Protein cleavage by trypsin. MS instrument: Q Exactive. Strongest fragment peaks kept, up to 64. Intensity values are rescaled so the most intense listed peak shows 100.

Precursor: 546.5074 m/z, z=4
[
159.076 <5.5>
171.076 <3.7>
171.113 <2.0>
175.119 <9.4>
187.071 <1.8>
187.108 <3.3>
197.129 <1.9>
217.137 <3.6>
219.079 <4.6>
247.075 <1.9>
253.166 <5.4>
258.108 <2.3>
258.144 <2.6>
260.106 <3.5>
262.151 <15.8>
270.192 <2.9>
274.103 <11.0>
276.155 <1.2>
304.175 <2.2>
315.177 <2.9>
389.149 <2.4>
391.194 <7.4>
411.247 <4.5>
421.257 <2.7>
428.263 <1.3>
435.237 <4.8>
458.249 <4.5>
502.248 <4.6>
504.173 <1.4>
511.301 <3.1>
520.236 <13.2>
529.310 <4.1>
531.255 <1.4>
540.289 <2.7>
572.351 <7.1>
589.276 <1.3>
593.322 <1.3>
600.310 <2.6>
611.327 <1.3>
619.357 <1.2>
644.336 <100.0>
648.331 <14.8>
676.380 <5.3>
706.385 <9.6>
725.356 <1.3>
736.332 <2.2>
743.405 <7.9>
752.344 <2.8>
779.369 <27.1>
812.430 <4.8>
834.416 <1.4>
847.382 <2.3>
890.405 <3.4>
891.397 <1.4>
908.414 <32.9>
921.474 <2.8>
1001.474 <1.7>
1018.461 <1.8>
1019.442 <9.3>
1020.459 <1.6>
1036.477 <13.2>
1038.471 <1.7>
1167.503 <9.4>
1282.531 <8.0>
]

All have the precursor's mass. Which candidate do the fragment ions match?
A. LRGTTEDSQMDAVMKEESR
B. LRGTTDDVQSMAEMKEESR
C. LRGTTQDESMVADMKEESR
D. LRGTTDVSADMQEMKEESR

The answer is D, LRGTTDVSADMQEMKEESR.

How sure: confident, 99%
Annotation: int(GT) 159.076, y1 175.119, int(AD) 187.071, int(VS) 187.108, int(DM-CO) 219.079, int(DM) 247.075, b2-NH3 253.166, int(QE) 258.108, int(MQ) 260.106, y2 262.151, b2 270.192, int(SAD) 274.103, int(RGT) 315.177, int(MQE) 389.149, y3 391.194, b4 428.263, int(DMQE) 504.173, b5-H2O 511.301, y4 520.236, b5 529.310, b6 644.336, y5 648.331, b7 743.405, y6 779.369, b8-H2O 812.430, y7-H2O 890.405, y7 908.414, y8-H2O 1018.461, y8-NH3 1019.442, y8 1036.477, y9 1167.503, y10 1282.531
Further peaks fit a co-eluting peptide: GLSQSALPYR/2 at m/z 546.30, with b2 171.113, b3 258.144, y3 435.237, y5 619.357, y6 706.385, y8 921.474